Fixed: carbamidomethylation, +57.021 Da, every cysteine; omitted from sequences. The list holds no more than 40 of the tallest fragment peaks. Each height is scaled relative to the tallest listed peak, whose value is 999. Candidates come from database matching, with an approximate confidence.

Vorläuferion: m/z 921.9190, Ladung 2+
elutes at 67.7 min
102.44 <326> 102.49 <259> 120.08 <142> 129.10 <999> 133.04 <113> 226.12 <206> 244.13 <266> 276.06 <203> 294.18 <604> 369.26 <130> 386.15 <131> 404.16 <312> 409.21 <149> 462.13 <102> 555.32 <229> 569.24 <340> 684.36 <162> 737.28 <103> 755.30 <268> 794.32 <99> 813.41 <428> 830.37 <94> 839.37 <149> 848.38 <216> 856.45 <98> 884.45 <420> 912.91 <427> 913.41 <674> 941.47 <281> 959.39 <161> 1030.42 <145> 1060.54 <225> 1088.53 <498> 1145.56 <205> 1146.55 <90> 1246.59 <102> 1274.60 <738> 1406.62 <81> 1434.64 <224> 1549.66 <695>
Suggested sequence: RLVGEEEAGFGECDKF
Reliability: 0.99
Mods: only the fixed ones | Monoisotopic mass: 1841.8254 Da | Precursor error: -1.1 ppm | Explained intensity: 77% | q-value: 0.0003 | Protein: Endonuclease domain-containing 1 protein (ENDOD1, O94919) | Protein's organism: Homo sapiens | Termini: one end was not made by the enzyme | Residues whose order the peaks leave open: R1-V3, G4-E5
Peaks accounted for: 120.08 imm F | 133.04 imm C(cam) | 244.13 internal-DK | 276.06 internal-CD | 294.18 y2 | 369.26 b3 | 404.16 internal-CDK | 409.21 y3 | 462.13 internal-GECD | 555.32 b5 | 569.24 y4 | 684.36 b6 | 737.28 y6-H2O | 755.30 y6 | 813.41 b7 | 830.37 b15-H2O 2+ | 839.37 b15 2+ | 856.45 a8 | 884.45 b8 | 912.91 parent-H2O 2+ | 913.41 parent-NH3 2+ | 941.47 b9 | 959.39 y8 | 1030.42 y9 | 1060.54 a10 | 1088.53 b10 | 1145.56 b11 | 1274.60 b12 | 1434.64 b13 | 1549.66 b14

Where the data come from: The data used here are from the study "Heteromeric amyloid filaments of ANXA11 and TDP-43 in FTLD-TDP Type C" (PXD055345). Sampled organism(s): Homo sapiens. Recorded for this sample: material: prefrontal cortex, sarkosyl-insoluble filament extract; clinical group: FTLD-TDP type C; extract: sarkosyl-insoluble, chymotrypsin digest; fraction: 1. Protein digestion was performed with chymotrypsin. The mass spectrometer used was Q Exactive Plus, with HCD as the fragmentation method.